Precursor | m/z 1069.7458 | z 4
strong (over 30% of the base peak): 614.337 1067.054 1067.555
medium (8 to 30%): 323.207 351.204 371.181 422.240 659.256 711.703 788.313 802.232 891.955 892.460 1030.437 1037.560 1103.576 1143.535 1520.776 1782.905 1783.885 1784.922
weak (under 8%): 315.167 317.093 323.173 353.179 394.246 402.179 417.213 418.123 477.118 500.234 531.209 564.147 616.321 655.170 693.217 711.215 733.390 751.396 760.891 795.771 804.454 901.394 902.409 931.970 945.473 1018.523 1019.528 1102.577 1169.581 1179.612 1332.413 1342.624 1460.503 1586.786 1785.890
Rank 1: C(+57.02)SSC(+57.02)C(+57.02)FPC(+57.02)C(+57.02)LQEIEIQAPPGVPVGYVTQTWHPC(+57.02)LPK, fairly high, 90%
Modifications: carbamidomethylation on C1, carbamidomethylation on C4, carbamidomethylation on C5, carbamidomethylation on C8, carbamidomethylation on C9 and carbamidomethylation on C33
Chemical formula: C186H283N49O55S6
Calculated monoisotopic mass: 4274.9178 Da
Bonds covered: 11 of 35
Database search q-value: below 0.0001
Protein: Phospholipid scramblase 1 (Plscr1, Q9JJ00)
Location: 190-225
Species: Mus musculus
Observed mass: 4274.954 Da
Ions assigned: y19 2+ isotope 1067.555, y19 2+ 1067.054, y5 614.337, internal PPGV 351.204, y15 1782.905, y15 2+ isotope 892.460, internal PC(+57.02)C(+57.02)LQE 788.313, y19 3+ 711.703, y27-NH3 2+ 1520.776, y15 2+ 891.955, b6 802.232, internal PC(+57.02)C(+57.02)L 531.209, internal PC(+57.02)C(+57.02) 418.123, y6 751.396, b10 1332.413, internal APPG 323.173, y18 2+ 1018.523, y20 2+ 1102.577, b11 1460.503, y13 1586.786, internal C(+57.02)LQ 402.179, internal QEIE 500.234, b3-H2O 317.093, internal PVGY 417.213, b4-H2O 477.118, b5 655.170

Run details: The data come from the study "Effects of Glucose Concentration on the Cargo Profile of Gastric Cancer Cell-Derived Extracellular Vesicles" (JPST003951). The biological source of the sample is Mus musculus. Conditions of this sample: strain: GAN-KP gastric cancer cells; material: extracellular vesicles from conditioned medium. Cleaved with trypsin. MS instrument: Q Exactive.